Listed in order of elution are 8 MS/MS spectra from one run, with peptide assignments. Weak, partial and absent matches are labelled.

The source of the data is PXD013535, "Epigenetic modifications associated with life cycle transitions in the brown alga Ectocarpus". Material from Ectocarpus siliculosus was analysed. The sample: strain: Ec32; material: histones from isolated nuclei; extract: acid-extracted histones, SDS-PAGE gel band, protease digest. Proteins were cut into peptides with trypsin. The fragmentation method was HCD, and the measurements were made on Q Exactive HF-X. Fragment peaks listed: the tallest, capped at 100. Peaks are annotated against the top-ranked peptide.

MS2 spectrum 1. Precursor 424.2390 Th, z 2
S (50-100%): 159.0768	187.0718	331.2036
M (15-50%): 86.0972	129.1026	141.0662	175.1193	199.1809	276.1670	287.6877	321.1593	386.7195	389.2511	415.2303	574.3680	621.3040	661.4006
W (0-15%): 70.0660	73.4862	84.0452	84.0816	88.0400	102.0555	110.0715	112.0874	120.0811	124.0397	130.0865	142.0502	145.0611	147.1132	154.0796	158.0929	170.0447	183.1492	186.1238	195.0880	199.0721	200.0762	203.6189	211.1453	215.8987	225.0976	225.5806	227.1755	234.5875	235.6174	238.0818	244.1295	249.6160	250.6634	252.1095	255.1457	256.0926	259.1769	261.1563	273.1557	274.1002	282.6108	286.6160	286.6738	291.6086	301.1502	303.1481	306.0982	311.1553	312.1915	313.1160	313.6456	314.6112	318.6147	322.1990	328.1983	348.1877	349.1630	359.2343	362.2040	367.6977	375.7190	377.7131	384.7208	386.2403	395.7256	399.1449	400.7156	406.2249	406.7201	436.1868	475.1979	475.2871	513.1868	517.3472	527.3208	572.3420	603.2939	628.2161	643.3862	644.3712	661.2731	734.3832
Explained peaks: y1 +K at 147.1132, y2 +C[+71.0371] at 321.1593, y3 +D at 436.1868, y5 +GK at 621.3040, y5(2+) at 311.1553, y6 +L at 734.3832, y6(2+) at 367.6977, b2 +LL at 227.1755, b5 +GKD at 527.3208, y1-H2O at 129.1026, y1-NH3 at 130.0865, y2-H2O at 303.1481, y5-H2O at 603.2939, a2 at 199.1809, precursor-H2O(2+) at 415.2303, immonium K-NH3 at 84.0816, immonium L/I at 86.0972, immonium D at 88.0400
Putative peptide: LLGKDC[+71.0371]K 55%

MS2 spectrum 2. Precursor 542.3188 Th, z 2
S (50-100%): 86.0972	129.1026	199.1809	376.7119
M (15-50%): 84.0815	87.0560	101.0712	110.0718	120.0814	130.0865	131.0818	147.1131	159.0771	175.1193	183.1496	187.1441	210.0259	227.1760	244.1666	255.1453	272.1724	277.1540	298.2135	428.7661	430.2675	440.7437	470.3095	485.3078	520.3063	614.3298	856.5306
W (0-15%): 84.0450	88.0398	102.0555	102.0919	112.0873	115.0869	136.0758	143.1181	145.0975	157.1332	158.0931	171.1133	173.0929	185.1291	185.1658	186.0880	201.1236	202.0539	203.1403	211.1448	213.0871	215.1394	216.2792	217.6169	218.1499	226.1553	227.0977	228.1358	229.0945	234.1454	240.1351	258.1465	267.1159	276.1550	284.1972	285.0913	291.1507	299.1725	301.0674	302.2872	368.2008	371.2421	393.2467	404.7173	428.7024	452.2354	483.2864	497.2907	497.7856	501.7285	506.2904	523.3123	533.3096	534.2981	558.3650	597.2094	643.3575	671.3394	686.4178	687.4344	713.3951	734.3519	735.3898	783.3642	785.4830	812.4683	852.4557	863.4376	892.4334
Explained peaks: y1 +R at 175.1193, y2 +P at 272.1724, y4 +VV at 470.3095, b2 +TL at 215.1394, b3 +R at 371.2421, b5 +QD at 614.3298, b6 +V at 713.3951, b7 +V at 812.4683, y1-NH3 at 158.0931, y2-NH3 at 255.1453, y8-NH3(2+) at 483.2864, a2 at 187.1441, precursor-H2O(2+) at 533.3096, immonium Q-NH3 at 84.0450, immonium L/I at 86.0972, immonium D at 88.0398, immonium Q at 101.0712, immonium R-NH3 at 112.0873
Putative peptide: TLRQDVVPR 75%

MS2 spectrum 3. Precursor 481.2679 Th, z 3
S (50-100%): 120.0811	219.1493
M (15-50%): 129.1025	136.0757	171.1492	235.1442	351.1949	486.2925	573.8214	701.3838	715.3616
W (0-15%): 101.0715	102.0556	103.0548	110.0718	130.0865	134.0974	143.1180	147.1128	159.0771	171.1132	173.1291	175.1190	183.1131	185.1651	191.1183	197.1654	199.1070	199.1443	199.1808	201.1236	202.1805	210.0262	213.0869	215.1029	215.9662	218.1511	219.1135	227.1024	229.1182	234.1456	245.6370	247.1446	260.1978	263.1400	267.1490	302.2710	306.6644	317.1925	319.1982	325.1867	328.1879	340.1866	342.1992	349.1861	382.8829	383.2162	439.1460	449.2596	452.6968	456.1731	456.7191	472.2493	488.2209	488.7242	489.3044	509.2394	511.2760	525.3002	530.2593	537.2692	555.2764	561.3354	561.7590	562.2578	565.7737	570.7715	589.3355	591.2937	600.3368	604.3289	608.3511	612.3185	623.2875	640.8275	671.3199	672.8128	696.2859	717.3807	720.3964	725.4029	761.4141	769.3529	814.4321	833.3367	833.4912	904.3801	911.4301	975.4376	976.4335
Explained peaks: y1 +R at 175.1190, y3 +AA at 317.1925, y5 +GH at 511.2760, y6 +T at 612.3185, y6(2+) at 306.6644, y7 +L at 725.4029, y10(2+) +PVQ at 525.3002, y11(2+) +P at 573.8214, y11(3+) at 382.8829, b6 at 589.3355, b7 +Q at 717.3807, y4-NH3(2+) at 219.1135, b5-H2O at 472.2493, a6 at 561.3354, immonium Q at 101.0715, immonium H at 110.0718
Putative peptide: PPTPPVQLTGHAAR 55%

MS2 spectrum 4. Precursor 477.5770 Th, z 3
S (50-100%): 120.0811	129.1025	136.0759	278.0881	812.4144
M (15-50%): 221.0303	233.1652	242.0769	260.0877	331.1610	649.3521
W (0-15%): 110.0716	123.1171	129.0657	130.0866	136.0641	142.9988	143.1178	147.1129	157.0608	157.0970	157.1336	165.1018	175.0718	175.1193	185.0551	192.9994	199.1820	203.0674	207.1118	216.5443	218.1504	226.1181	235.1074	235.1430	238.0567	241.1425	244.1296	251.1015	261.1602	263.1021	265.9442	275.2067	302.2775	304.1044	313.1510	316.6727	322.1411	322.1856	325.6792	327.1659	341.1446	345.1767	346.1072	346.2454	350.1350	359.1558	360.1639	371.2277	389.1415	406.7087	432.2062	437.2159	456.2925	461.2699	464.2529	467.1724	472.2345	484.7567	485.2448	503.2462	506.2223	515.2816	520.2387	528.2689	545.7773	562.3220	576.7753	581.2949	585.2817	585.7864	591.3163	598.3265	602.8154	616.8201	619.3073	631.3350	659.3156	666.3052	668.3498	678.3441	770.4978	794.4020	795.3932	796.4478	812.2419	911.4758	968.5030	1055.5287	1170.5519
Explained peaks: y1 +K at 147.1129, y2 +A at 218.1504, y3 +K at 346.2454, y4 +D at 461.2699, y5 +T at 562.3220, y6 +S at 649.3521, y7 +Y at 812.4144, y7(2+) at 406.7087, y8 +V at 911.4758, y9 +G at 968.5030, y9(2+) at 484.7567, y10 +S at 1055.5287, y10(2+) at 528.2689, y11 +N[+0.9840] at 1170.5519, y11(2+) at 585.7864, y12(2+) +F at 659.3156, b2 +LF at 261.1602, b5 +N[+0.9840]SG at 520.2387, b6 +V at 619.3073, y1-H2O at 129.1025, y1-NH3 at 130.0866, y6-H2O at 631.3350, y7-H2O at 794.4020, y7-NH3 at 795.3932, y11-H2O(2+) at 576.7753, b3-NH3 at 359.1558, a2 at 233.1652, a6 at 591.3163, int GV at 157.0970, int N[+0.9840]S-CO at 175.0718, int N[+0.9840]S-H2O at 185.0551, int N[+0.9840]S at 203.0674, int FN[+0.9840]-CO at 235.1074, int N[+0.9840]SG-H2O at 242.0769, int DK at 244.1296, int YS at 251.1015, int N[+0.9840]SG at 260.0877, int FN[+0.9840] at 263.1021, int TDK-H2O at 327.1659, int TDK at 345.1767, int FN[+0.9840]S at 350.1350, int STDK at 432.2062, immonium F at 120.0811, immonium Y at 136.0759
Putative peptide: LFN[+0.9840]SGVYSTDKAK 99%

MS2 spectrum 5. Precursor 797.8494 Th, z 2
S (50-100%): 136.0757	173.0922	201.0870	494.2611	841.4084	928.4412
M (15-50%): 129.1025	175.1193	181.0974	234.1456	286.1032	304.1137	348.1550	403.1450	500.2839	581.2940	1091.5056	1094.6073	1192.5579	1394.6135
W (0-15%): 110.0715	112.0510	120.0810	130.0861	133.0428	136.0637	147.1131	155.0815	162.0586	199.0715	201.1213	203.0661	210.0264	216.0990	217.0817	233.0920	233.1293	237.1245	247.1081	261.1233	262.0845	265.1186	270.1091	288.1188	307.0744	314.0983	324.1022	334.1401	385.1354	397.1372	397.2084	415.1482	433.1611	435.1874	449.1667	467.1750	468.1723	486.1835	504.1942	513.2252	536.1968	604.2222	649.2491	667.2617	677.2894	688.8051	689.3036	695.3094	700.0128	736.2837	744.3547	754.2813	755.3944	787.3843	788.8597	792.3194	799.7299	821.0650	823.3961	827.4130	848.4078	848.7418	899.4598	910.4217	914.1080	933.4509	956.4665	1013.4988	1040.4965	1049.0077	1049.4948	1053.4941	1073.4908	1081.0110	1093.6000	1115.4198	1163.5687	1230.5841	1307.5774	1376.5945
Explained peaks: y1 +K at 147.1131, y2 +S at 234.1456, y3 +Y at 397.2084, y4 +P at 494.2611, y5 +S at 581.2940, y6 +Y at 744.3547, y7 +P at 841.4084, y8 +S at 928.4412, y9 +Y at 1091.5056, y10 +T at 1192.5579, y11 +D at 1307.5774, y12 +S at 1394.6135, b2 +AE at 201.0870, b3 +S at 288.1188, b4 +D at 403.1450, b5 +T at 504.1942, b6 +Y at 667.2617, y1-H2O at 129.1025, y1-NH3 at 130.0861, y7-H2O at 823.3961, y9-H2O at 1073.4908, y12-H2O at 1376.5945, y12-H2O(2+) at 688.8051, b3-H2O at 270.1091, b4-H2O at 385.1354, b5-H2O at 486.1835, b6-H2O at 649.2491, b7-H2O at 736.2837, a2 at 173.0922, int ES-H2O at 199.0715, int SD at 203.0661, int ES at 217.0817, int PY-CO at 233.1293, int TY-CO at 237.1245, int TY-H2O at 247.1081, int PY at 261.1233, int TY at 265.1186, int SDT-H2O at 286.1032, int SDT at 304.1137, int YSP at 348.1550, int SPYS at 435.1874, int SDTY at 467.1750, immonium Y at 136.0757, y12-H2O(2+) 13C at 689.3036
Putative peptide: AESDTYSPYSPYSK 99%

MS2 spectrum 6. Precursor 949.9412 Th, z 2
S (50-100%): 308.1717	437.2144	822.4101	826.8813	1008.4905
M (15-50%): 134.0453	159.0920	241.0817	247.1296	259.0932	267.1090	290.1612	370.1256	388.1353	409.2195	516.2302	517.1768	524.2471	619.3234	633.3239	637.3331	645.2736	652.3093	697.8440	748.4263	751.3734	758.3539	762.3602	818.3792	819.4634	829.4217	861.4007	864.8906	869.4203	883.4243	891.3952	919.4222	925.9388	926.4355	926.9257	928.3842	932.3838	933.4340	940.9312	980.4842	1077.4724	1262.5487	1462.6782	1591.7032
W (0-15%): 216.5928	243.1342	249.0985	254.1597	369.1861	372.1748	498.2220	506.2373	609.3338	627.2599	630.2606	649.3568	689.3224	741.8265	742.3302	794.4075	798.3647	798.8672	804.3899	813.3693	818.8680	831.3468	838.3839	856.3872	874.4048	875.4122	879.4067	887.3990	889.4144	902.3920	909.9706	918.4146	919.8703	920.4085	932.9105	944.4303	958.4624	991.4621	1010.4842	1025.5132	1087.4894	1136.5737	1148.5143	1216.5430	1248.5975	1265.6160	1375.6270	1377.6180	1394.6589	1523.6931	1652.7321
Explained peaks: y1 +N[+0.9840] at 134.0453, y2 +L at 247.1296, y7 at 891.3952, y8 +W at 1077.4724, y9 +A at 1148.5143, y10 +N at 1262.5487, y11 +L at 1375.6270, y12 +S at 1462.6782, y13 +E at 1591.7032, y14(2+) +H at 864.8906, b3 +GLH at 308.1717, b4 +E at 437.2144, b5 +S at 524.2471, b6 +L at 637.3331, b7 +N at 751.3734, b8 +A at 822.4101, b9 +W at 1008.4905, b10 +K at 1136.5737, b11 +E at 1265.6160, b11(2+) at 633.3239, b12 +E at 1394.6589, b12(2+) at 697.8440, b13 +E at 1523.6931, b13(2+) at 762.3602, b14 +E at 1652.7321, b14(2+) at 826.8813, b15(2+) +L at 883.4243, y14-NH3(2+) at 856.3872, b3-H2O at 290.1612, b5-H2O at 506.2373, b6-H2O at 619.3234, b8-H2O at 804.3899, b9-NH3 at 991.4621, b11-NH3 at 1248.5975, b12-NH3(2+) at 689.3224, b14-NH3(2+) at 818.3792, b15-H2O(2+) at 874.4048, a4 at 409.2195, a6 at 609.3338, precursor-H2O(2+) at 940.9312, int EE-H2O at 241.0817, int EL at 243.1342, int HE-H2O at 249.0985, int EE at 259.0932, int HE at 267.1090, int EEE-H2O at 370.1256, int EEL at 372.1748, int EEE at 388.1353, int KEEE at 516.2302, int EEEE at 517.1768, immonium W at 159.0920
Putative peptide: GLHESLNAWKEEEELN[+0.9840] 99%

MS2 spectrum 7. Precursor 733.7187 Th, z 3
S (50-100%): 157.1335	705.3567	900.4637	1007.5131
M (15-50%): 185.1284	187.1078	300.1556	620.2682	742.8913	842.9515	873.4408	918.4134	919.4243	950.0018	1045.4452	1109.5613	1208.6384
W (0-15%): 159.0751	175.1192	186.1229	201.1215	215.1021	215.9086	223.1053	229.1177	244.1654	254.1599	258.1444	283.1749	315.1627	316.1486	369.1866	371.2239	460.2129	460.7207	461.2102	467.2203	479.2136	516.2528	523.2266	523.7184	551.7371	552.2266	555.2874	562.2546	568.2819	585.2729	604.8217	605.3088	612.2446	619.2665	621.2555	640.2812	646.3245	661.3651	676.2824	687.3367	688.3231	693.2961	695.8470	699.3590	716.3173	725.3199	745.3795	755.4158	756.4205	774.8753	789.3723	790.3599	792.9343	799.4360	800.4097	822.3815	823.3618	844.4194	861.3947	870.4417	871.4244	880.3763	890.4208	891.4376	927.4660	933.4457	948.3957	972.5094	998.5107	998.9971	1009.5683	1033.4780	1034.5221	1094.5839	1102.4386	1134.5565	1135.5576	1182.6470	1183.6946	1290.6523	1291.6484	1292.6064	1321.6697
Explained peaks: y2 +PK at 244.1654, y6 at 745.3795, y7 +Q at 873.4408, y8 +V at 972.5094, y9 +H at 1109.5613, y9(2+) at 555.2874, y10 +V at 1208.6384, y10(2+) at 604.8217, y11(2+) +I at 661.3651, y12(2+) +Y at 742.8913, y13(2+) +L at 799.4360, y14(2+) +S at 842.9515, y15(2+) +D at 900.4637, y16(2+) +V at 950.0018, y17(2+) +D at 1007.5131, b2 +AL at 185.1284, b3 +D at 300.1556, y17-H2O(2+) at 998.5107, y17-NH3(2+) at 998.9971, a2 at 157.1335, int DSL at 316.1486, int DSLY at 479.2136
Putative peptide: ALDVDSLYIVHVQC[+57.0215]NRAPK selected as M+1 99%

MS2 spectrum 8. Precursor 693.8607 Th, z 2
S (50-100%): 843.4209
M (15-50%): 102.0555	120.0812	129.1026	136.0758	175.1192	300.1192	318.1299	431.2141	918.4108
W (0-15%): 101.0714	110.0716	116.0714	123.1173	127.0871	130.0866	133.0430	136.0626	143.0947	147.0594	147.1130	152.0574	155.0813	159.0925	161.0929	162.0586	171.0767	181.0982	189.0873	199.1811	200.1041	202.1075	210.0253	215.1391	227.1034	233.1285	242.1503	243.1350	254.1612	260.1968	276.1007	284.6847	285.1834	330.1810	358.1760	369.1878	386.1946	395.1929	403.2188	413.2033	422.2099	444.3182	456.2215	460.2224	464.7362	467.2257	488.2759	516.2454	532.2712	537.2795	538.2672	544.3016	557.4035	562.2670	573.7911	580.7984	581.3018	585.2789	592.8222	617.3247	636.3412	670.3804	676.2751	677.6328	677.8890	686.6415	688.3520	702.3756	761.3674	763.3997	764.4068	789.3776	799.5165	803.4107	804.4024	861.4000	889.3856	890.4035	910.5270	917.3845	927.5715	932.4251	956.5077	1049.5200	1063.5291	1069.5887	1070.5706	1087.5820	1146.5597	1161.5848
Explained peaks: y1 +R at 175.1192, y5 at 617.3247, y7 +PE at 843.4209, y7(2+) at 422.2099, y8 +L at 956.5077, y9 +L at 1069.5887, b2 +ST at 189.0873, b3 +E at 318.1299, b4 +L at 431.2141, b5 +L at 544.3016, b2-H2O at 171.0767, b3-H2O at 300.1192, b4-H2O at 413.2033, a2 at 161.0929, a4 at 403.2188, immonium E at 102.0555
Putative peptide: STELLPEEALER 99%